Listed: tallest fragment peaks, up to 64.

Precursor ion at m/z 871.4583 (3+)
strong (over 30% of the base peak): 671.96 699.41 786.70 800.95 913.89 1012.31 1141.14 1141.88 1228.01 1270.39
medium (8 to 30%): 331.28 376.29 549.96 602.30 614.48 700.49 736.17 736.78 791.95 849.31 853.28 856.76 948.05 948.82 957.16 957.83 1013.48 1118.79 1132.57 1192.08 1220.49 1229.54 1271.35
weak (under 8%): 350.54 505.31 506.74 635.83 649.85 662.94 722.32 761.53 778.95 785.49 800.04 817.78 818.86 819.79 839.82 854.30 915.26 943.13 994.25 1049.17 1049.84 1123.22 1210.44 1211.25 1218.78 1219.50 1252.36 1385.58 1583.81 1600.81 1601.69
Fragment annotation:
y1 +K(tmt)	376.29
y2 +E	505.31
y3 +P	602.30
y4 +P	699.41
y5 +S	786.70
y7 +PE	1012.31
y7++	506.74
y9 +EE	1270.39
y9++	635.83
y10 +D	1385.58
y14++	1049.84
y16++ +PS	1141.88
y16+++	761.53
b1 +(tmt)-T	331.28
b6++	549.96
b7++ +E	614.48
b8++ +D	671.96
b9++ +E	736.17
b10 +E	1600.81
b10++	800.95
b11++ +P	849.31
b12++ +E	913.89
b13++ +S	957.83
y16-H2O++	1132.57
b8-H2O++	662.94
b10-NH3	1583.81
b10-H2O++	791.95
b13-H2O++ or b13-NH3++	948.82
y4 13C	700.49
y7 13C	1013.48
y9 13C	1271.35
b10 13C	1601.69
Best candidate: (tmt)-TPSPK(tmt)EEDEEPESPPEK(tmt) - confident, 99%
Elemental formula: C105[13C]12H185N22[15N]3O41
Calculated monoisotopic mass: 2611.3473 Da
Share of listed intensity explained: 70%
Bond coverage: 13 of 16
Source protein: Nuclear ubiquitous casein and cyclin-dependent kinase substrate 1 (NUCKS1, Q9H1E3)

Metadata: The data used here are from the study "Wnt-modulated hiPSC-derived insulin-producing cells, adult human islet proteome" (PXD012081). The sample was obtained from Homo sapiens. The peptides result from digestion with trypsin. Acquisition: CID on Orbitrap Fusion. The fragment scans are low resolution (about ±0.5 m/z).